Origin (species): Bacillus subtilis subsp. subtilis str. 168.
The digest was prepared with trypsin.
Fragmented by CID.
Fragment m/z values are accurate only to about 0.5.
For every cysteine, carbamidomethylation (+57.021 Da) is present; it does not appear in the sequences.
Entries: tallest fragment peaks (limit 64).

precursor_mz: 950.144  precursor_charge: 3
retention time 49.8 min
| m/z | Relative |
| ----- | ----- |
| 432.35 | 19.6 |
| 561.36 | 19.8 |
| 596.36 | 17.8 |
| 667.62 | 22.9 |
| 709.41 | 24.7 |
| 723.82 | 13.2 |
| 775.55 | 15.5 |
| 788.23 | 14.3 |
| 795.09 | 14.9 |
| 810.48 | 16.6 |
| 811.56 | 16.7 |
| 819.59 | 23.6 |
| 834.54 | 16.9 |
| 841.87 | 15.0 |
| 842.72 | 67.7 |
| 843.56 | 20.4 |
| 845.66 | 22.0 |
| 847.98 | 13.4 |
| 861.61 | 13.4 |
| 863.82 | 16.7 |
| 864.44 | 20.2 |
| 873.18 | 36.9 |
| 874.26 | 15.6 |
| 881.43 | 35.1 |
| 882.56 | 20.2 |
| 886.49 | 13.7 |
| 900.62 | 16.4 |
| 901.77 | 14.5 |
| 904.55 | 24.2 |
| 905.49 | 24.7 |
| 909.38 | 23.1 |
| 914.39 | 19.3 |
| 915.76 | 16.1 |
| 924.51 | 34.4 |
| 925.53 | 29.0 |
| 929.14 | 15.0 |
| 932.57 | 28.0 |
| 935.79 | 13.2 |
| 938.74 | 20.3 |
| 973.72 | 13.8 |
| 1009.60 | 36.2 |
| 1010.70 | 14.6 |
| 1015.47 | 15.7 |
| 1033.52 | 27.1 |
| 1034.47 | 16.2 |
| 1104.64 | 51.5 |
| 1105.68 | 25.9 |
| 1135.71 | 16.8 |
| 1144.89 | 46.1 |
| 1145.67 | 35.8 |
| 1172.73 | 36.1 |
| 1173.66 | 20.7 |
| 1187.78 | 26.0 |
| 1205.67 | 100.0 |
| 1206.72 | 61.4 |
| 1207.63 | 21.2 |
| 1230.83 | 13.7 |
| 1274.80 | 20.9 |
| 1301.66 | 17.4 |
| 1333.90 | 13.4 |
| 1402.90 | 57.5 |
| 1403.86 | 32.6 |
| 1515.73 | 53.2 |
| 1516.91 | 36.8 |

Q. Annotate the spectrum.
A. 432.35 (y4), 561.36 (y5), 775.55 (y7), 904.55 (y8), 1033.52 (y9), 1104.64 (y10), 1205.67 (y11), 667.62 (y12(2+)), 723.82 (y13(2+)), 795.09 (y22(3+)), 596.36 (b5), 709.41 (b6), 810.48 (b7), 881.43 (b8), 1009.60 (b10), 1172.73 (b11), 1515.73 (b14), 873.18 (b16(2+)), 1144.89 (b21(2+)), 886.49 (y8-H2O), 1135.71 (b21-H2O(2+)), 1333.90 (y24(2+) or y12), 882.56 (b8 isotope), 1010.70 (b10 isotope), 1034.47 (y9 isotope), 1105.68 (y10 isotope), 1173.66 (b11 isotope), 1206.72 (y11 isotope), 1516.91 (b14 isotope)

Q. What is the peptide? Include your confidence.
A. [-17.0265]-QARQEITAAGYTELKTAEEVDEALTK 99%